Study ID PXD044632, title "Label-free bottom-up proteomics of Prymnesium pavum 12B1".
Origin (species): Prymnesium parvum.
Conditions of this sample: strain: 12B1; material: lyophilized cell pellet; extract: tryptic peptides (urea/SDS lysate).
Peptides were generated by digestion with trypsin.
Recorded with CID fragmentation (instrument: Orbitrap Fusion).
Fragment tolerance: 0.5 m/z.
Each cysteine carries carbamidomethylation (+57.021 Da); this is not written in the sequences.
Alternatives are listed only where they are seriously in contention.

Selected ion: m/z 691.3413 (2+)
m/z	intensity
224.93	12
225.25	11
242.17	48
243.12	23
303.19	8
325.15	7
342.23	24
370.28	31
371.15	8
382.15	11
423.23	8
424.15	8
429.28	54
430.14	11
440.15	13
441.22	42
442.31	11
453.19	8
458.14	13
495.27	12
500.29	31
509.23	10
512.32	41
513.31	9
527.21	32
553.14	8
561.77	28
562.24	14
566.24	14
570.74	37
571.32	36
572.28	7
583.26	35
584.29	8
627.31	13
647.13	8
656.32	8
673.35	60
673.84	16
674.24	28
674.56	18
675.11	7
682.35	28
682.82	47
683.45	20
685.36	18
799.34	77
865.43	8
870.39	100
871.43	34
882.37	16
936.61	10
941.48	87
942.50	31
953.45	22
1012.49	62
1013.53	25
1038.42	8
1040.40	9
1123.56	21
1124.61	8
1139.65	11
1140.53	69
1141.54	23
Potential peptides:
1) LQQAAANNAASVSH (prob. 99%)
Calculated mass: 1380.6746 Da | Precursor error: -4.7 ppm | Matched intensity: 76% | Cleavages seen: 11 of 13 | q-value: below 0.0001 | Taxon: Prymnesium parvum | Order not shown by the fragments: L1-Q2, S13-H14
Matched peaks: 225.25 b2-NH3 or y2-H2O, 242.17 b2, 243.12 y2, 325.15 y3-NH3, 342.23 y3 or a3, 370.28 b3, 371.15 b3 13C, 423.23 b4-H2O, 424.15 b4-NH3, 429.28 y4, 430.14 y4 13C, 441.22 b4, 442.31 b4 13C, 495.27 b5-NH3, 500.29 y5, 512.32 b5, 513.31 b5 13C, 566.24 b6-NH3, 570.74 y12^2, 571.32 y6, 572.28 y6 13C, 583.26 b6, 584.29 b6 13C, 682.82 precursor-H2O^2, 685.36 y7, 799.34 y8, 865.43 b9-NH3, 870.39 y9, 871.43 y9 13C, 882.37 b9, 941.48 y10, 942.50 y10 13C, 953.45 b10, 1012.49 y11, 1013.53 y11 13C, 1040.40 b11, 1123.56 y12-NH3, 1124.61 y12-NH3 13C, 1139.65 b12, 1140.53 y12, 1141.54 y12 13C